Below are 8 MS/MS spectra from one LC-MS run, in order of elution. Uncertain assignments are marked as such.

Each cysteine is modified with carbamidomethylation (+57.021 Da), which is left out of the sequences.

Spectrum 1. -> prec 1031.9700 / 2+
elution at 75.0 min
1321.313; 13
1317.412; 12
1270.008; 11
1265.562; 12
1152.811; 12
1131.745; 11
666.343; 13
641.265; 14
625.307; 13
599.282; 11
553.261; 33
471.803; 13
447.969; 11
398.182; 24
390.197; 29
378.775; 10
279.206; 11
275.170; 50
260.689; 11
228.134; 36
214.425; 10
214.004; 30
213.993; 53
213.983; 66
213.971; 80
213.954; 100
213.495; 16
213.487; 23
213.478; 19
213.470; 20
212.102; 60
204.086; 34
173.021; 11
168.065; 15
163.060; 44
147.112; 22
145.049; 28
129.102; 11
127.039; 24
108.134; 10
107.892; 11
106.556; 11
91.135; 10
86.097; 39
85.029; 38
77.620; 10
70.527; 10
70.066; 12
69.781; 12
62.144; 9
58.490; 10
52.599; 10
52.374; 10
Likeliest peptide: INPNWNEPTSDEIYDQK, probable, 90%
Fragment matches:
1321.313; 13 ?
1317.412; 12 ?
1270.008; 11 ?
1265.562; 12 ?
1152.811; 12 ?
1131.745; 11 ?
666.343; 13 y5
641.265; 14 internal PNWNE
625.307; 13 b5
599.282; 11 ?
553.261; 33 y4
471.803; 13 ?
447.969; 11 ?
398.182; 24 internal PNW
390.197; 29 y3
378.775; 10 ?
279.206; 11 ?
275.170; 50 y2
260.689; 11 ?
228.134; 36 b2
214.425; 10 ?
214.004; 30 ?
213.993; 53 ?
213.983; 66 ?
213.971; 80 ?
213.954; 100 ?
213.495; 16 ?
213.487; 23 ?
213.478; 19 ?
213.470; 20 ?
212.102; 60 ?
204.086; 34 ?
173.021; 11 ?
168.065; 15 ?
163.060; 44 ?
147.112; 22 y1
145.049; 28 ?
129.102; 11 y1-H2O
127.039; 24 ?
108.134; 10 ?
107.892; 11 ?
106.556; 11 ?
91.135; 10 ?
86.097; 39 immonium L/I
85.029; 38 ?
77.620; 10 ?
70.527; 10 ?
70.066; 12 immonium P
69.781; 12 ?
62.144; 9 ?
58.490; 10 ?
52.599; 10 ?
52.374; 10 ?

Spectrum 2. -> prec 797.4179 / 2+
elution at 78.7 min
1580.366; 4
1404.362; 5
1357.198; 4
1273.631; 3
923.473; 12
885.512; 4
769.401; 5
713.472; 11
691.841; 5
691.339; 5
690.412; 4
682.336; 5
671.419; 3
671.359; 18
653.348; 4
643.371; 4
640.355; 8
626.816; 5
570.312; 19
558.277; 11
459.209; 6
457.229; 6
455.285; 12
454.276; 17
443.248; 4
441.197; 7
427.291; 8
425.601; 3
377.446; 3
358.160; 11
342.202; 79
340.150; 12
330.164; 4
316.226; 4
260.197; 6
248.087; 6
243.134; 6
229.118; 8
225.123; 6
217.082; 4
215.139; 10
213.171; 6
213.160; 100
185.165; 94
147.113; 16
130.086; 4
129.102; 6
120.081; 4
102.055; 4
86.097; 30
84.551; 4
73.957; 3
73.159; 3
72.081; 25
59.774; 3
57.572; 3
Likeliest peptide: LVELDTPGEWGHIK, confident, 99%
Fragment matches:
1580.366; 4 ?
1404.362; 5 ?
1357.198; 4 ?
1273.631; 3 ?
923.473; 12 y8
885.512; 4 ?
769.401; 5 y6
713.472; 11 ?
691.841; 5 y12++ M+1
691.339; 5 y12++
690.412; 4 ?
682.336; 5 y12-H2O++
671.419; 3 ?
671.359; 18 b6
653.348; 4 b6-H2O
643.371; 4 ?
640.355; 8 y5
626.816; 5 y11++
570.312; 19 b5
558.277; 11 ?
459.209; 6 internal ELDT
457.229; 6 internal VELD
455.285; 12 b4
454.276; 17 y4
443.248; 4 ?
441.197; 7 ?
427.291; 8 a4
425.601; 3 ?
377.446; 3 ?
358.160; 11 internal ELD
342.202; 79 b3
340.150; 12 internal ELD-H2O
330.164; 4 internal LDT
316.226; 4 ?
260.197; 6 y2
248.087; 6 ?
243.134; 6 internal EL
229.118; 8 internal VE
225.123; 6 internal EL-H2O
217.082; 4 internal DT
215.139; 10 internal EL-CO
213.171; 6 ?
213.160; 100 b2
185.165; 94 a2
147.113; 16 y1
130.086; 4 y1-NH3
129.102; 6 y1-H2O
120.081; 4 ?
102.055; 4 immonium E
86.097; 30 immonium L/I
84.551; 4 ?
73.957; 3 ?
73.159; 3 ?
72.081; 25 immonium V
59.774; 3 ?
57.572; 3 ?

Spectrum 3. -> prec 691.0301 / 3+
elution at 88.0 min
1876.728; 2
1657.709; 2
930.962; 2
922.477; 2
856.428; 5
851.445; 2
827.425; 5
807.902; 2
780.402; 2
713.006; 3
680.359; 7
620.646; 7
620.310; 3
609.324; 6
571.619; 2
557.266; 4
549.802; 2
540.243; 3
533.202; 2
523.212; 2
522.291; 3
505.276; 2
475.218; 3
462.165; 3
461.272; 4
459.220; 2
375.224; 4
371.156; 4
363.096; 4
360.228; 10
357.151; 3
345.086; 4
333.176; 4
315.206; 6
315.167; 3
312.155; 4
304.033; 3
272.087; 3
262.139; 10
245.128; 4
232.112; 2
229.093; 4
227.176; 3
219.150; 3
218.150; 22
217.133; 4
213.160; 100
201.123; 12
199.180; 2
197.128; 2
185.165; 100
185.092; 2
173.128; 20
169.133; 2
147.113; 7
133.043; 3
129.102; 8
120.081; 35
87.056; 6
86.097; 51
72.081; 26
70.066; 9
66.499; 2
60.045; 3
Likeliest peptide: LVFPVDYVTADKFDKDAK, probable, 90%
Fragment matches:
1876.728; 2 ?
1657.709; 2 ?
930.962; 2 ?
922.477; 2 ?
856.428; 5 y15++
851.445; 2 ?
827.425; 5 ?
807.902; 2 y14++
780.402; 2 ?
713.006; 3 ?
680.359; 7 ?
620.646; 7 y16+++ M+1
620.310; 3 y16+++
609.324; 6 ?
571.619; 2 ?
557.266; 4 ?
549.802; 2 ?
540.243; 3 ?
533.202; 2 ?
523.212; 2 ?
522.291; 3 ?
505.276; 2 ?
475.218; 3 internal PVDY
462.165; 3 ?
461.272; 4 y4
459.220; 2 internal FPVD
375.224; 4 ?
371.156; 4 ?
363.096; 4 ?
360.228; 10 b3
357.151; 3 ?
345.086; 4 ?
333.176; 4 y3
315.206; 6 ?
315.167; 3 y3-H2O
312.155; 4 internal PVD
304.033; 3 ?
272.087; 3 ?
262.139; 10 ?
245.128; 4 internal FP
232.112; 2 ?
229.093; 4 ?
227.176; 3 ?
219.150; 3 ?
218.150; 22 y2
217.133; 4 internal FP-CO
213.160; 100 b2
201.123; 12 y2-NH3
199.180; 2 ?
197.128; 2 internal PV
185.165; 100 a2
185.092; 2 ?
173.128; 20 ?
169.133; 2 internal PV-CO
147.113; 7 y1
133.043; 3 ?
129.102; 8 y1-H2O
120.081; 35 immonium F
87.056; 6 ?
86.097; 51 immonium L/I
72.081; 26 immonium V
70.066; 9 immonium P
66.499; 2 ?
60.045; 3 ?

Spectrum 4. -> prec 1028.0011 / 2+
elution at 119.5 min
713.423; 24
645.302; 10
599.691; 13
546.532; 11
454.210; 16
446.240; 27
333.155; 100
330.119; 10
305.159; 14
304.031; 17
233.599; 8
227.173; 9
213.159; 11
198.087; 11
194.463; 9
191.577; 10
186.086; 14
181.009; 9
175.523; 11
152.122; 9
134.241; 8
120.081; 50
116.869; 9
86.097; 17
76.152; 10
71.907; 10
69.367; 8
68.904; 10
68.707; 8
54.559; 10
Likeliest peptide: NAFLQSEPSQLVTWCFK, probable, 90%
Fragment matches:
713.423; 24 ?
645.302; 10 ?
599.691; 13 ?
546.532; 11 ?
454.210; 16 y3
446.240; 27 b4
333.155; 100 b3
330.119; 10 ?
305.159; 14 a3
304.031; 17 ?
233.599; 8 ?
227.173; 9 ?
213.159; 11 internal LV
198.087; 11 ?
194.463; 9 ?
191.577; 10 ?
186.086; 14 b2
181.009; 9 ?
175.523; 11 ?
152.122; 9 ?
134.241; 8 ?
120.081; 50 immonium F
116.869; 9 ?
86.097; 17 immonium L/I
76.152; 10 ?
71.907; 10 ?
69.367; 8 ?
68.904; 10 ?
68.707; 8 ?
54.559; 10 ?

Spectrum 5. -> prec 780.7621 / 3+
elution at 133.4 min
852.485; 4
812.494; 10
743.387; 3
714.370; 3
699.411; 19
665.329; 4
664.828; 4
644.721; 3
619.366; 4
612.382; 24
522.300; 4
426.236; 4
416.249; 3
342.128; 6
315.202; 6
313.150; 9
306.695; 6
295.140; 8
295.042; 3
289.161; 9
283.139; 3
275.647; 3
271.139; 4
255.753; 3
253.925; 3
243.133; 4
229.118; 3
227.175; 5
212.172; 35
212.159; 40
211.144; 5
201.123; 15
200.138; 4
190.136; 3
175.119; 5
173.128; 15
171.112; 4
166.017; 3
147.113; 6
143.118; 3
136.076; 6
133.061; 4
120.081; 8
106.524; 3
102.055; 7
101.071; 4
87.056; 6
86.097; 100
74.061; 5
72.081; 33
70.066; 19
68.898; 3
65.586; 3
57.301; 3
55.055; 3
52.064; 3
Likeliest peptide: SLPANYQSLEPTNLLSPLIGGR, probable, 90%
Fragment matches:
852.485; 4 ?
812.494; 10 y8
743.387; 3 ?
714.370; 3 ?
699.411; 19 y7
665.329; 4 ?
664.828; 4 ?
644.721; 3 ?
619.366; 4 y12++
612.382; 24 y6
522.300; 4 ?
426.236; 4 internal PTNL
416.249; 3 ?
342.128; 6 ?
315.202; 6 ?
313.150; 9 internal PTN
306.695; 6 y6++
295.140; 8 internal PTN-H2O
295.042; 3 ?
289.161; 9 y3
283.139; 3 internal PAN
275.647; 3 ?
271.139; 4 ?
255.753; 3 ?
253.925; 3 ?
243.133; 4 internal LE
229.118; 3 ?
227.175; 5 internal LL
212.172; 35 ?
212.159; 40 ?
211.144; 5 internal LP
201.123; 15 b2
200.138; 4 ?
190.136; 3 ?
175.119; 5 y1
173.128; 15 a2
171.112; 4 internal IG
166.017; 3 ?
147.113; 6 ?
143.118; 3 internal IG-CO
136.076; 6 immonium Y
133.061; 4 ?
120.081; 8 ?
106.524; 3 ?
102.055; 7 immonium E
101.071; 4 immonium Q
87.056; 6 immonium N
86.097; 100 immonium L/I
74.061; 5 immonium T
72.081; 33 ?
70.066; 19 immonium P
68.898; 3 ?
65.586; 3 ?
57.301; 3 ?
55.055; 3 ?
52.064; 3 ?

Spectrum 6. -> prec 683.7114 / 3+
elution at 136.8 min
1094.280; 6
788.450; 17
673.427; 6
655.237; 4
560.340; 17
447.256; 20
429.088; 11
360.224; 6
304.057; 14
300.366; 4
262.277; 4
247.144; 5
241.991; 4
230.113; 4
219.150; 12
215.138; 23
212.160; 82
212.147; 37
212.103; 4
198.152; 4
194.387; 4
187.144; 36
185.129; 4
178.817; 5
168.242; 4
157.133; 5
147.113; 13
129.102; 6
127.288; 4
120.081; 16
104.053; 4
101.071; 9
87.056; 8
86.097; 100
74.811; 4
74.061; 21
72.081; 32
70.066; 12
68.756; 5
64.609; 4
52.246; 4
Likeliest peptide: TLNSFLATTQAIDLISGGVK, probable, 90%
Fragment matches:
1094.280; 6 ?
788.450; 17 y8
673.427; 6 y7
655.237; 4 ?
560.340; 17 y6
447.256; 20 y5
429.088; 11 ?
360.224; 6 y4
304.057; 14 ?
300.366; 4 ?
262.277; 4 ?
247.144; 5 ?
241.991; 4 ?
230.113; 4 internal TQ
219.150; 12 ?
215.138; 23 b2
212.160; 82 ?
212.147; 37 ?
212.103; 4 internal TQ-H2O
198.152; 4 ?
194.387; 4 ?
187.144; 36 a2
185.129; 4 internal LA
178.817; 5 ?
168.242; 4 ?
157.133; 5 internal LA-CO
147.113; 13 y1
129.102; 6 y1-H2O
127.288; 4 ?
120.081; 16 immonium F
104.053; 4 ?
101.071; 9 immonium Q
87.056; 8 immonium N
86.097; 100 immonium L/I
74.811; 4 ?
74.061; 21 y1++
72.081; 32 immonium V
70.066; 12 ?
68.756; 5 ?
64.609; 4 ?
52.246; 4 ?

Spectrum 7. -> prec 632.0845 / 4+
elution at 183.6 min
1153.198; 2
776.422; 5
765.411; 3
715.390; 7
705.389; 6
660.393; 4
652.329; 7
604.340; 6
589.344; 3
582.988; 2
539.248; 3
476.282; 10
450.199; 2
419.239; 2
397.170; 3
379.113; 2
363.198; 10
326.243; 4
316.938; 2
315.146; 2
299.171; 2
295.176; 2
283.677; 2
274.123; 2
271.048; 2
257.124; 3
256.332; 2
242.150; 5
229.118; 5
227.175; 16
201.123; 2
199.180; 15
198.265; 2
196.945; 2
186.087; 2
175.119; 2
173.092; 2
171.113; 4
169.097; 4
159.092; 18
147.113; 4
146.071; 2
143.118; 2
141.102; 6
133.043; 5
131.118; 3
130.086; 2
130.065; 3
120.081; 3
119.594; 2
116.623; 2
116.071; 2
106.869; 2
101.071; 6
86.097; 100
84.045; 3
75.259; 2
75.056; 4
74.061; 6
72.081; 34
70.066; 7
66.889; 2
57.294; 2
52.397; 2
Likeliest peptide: APPSDALLGCILQGAWVATQLSTR, probable, 90%
Fragment matches:
1153.198; 2 ?
776.422; 5 y7
765.411; 3 b8
715.390; 7 ?
705.389; 6 y6
660.393; 4 ?
652.329; 7 b7
604.340; 6 y5
589.344; 3 ?
582.988; 2 ?
539.248; 3 b6
476.282; 10 y4
450.199; 2 b5-H2O
419.239; 2 ?
397.170; 3 internal PPSD
379.113; 2 ?
363.198; 10 y3
326.243; 4 ?
316.938; 2 ?
315.146; 2 internal GAW
299.171; 2 internal LQG
295.176; 2 ?
283.677; 2 ?
274.123; 2 internal CI
271.048; 2 ?
257.124; 3 internal QGA
256.332; 2 ?
242.150; 5 internal LQ
229.118; 5 ?
227.175; 16 internal LL
201.123; 2 internal LS
199.180; 15 internal LL-CO
198.265; 2 ?
196.945; 2 ?
186.087; 2 internal QG
175.119; 2 y1
173.092; 2 internal AT
171.113; 4 internal LG
169.097; 4 b2
159.092; 18 immonium W
147.113; 4 ?
146.071; 2 ?
143.118; 2 internal LG-CO
141.102; 6 a2
133.043; 5 immonium C(cam)
131.118; 3 ?
130.086; 2 ?
130.065; 3 ?
120.081; 3 ?
119.594; 2 ?
116.623; 2 ?
116.071; 2 ?
106.869; 2 ?
101.071; 6 immonium Q
86.097; 100 immonium L/I
84.045; 3 immonium Q-NH3
75.259; 2 ?
75.056; 4 ?
74.061; 6 immonium T
72.081; 34 immonium V
70.066; 7 immonium P
66.889; 2 ?
57.294; 2 ?
52.397; 2 ?

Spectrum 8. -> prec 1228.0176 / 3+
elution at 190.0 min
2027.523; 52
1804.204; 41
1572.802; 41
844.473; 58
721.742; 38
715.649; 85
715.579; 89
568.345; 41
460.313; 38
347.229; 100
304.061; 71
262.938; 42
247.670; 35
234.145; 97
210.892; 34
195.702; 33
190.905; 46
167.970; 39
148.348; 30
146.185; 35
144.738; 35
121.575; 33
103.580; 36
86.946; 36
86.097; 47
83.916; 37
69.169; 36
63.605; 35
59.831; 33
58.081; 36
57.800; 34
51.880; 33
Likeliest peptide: SKDSLTGGQLTGLNLTSGLIAGLAAAVISQPADTLLSK, possible, 60%; alternatively something else, possible, 40%
Fragment matches:
2027.523; 52 ?
1804.204; 41 ?
1572.802; 41 ?
844.473; 58 y8
721.742; 38 ?
715.649; 85 ?
715.579; 89 ?
568.345; 41 ?
460.313; 38 y4
347.229; 100 y3
304.061; 71 ?
262.938; 42 ?
247.670; 35 ?
234.145; 97 y2
210.892; 34 ?
195.702; 33 ?
190.905; 46 ?
167.970; 39 ?
148.348; 30 ?
146.185; 35 ?
144.738; 35 ?
121.575; 33 ?
103.580; 36 ?
86.946; 36 ?
86.097; 47 immonium L/I
83.916; 37 ?
69.169; 36 ?
63.605; 35 ?
59.831; 33 ?
58.081; 36 ?
57.800; 34 ?
51.880; 33 ?

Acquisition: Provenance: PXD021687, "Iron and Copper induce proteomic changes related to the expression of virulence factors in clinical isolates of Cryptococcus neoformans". This one is from Cryptococcus neoformans VNI. The sample: strain: clinical isolate 2807 (VNI); material: cytoplasmic protein extract of yeast cells; medium: minimal medium. enzyme=trypsin. Instrument for these spectra: Q Exactive HF.